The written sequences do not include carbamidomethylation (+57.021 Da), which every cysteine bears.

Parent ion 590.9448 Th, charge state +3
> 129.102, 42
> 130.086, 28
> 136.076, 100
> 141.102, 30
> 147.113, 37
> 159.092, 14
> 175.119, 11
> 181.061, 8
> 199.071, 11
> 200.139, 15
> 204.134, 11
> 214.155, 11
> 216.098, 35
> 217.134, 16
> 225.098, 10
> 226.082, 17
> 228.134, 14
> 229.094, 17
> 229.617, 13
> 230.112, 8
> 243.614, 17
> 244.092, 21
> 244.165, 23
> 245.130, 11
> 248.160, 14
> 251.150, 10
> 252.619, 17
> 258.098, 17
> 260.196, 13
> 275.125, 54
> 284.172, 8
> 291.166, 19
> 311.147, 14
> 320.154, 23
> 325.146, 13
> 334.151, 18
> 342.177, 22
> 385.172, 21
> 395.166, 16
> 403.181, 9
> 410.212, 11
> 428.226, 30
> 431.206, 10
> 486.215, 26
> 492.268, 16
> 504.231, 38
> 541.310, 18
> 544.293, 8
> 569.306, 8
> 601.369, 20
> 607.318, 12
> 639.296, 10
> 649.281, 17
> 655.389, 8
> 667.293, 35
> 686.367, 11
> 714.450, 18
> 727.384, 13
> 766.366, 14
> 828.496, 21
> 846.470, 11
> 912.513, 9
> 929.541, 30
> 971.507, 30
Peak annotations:
129.102 y1-18
130.086 y1-17
147.113 y1
159.092 immonium W
204.134 y2
216.098 a2
226.082 b2-18
244.092 b2
291.166 y3
410.212 y4-18
428.226 y4
431.206 internal-PFW
541.310 y5
544.293 internal-PFWL
727.384 y6
971.507 y8
Call: NEANNQEPFWLHSGK
Confidence in the match: high, 99%
Modified residues: none | Monoisotopic mass: 1769.8121 Da | Precursor mass error: +0.2 ppm | Taxon: Escherichia coli | Observed mass: 1769.813 Da

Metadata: Organism: Escherichia coli. The protease used was trypsin. Mass spectrometer Q Exactive, fragmentation HCD.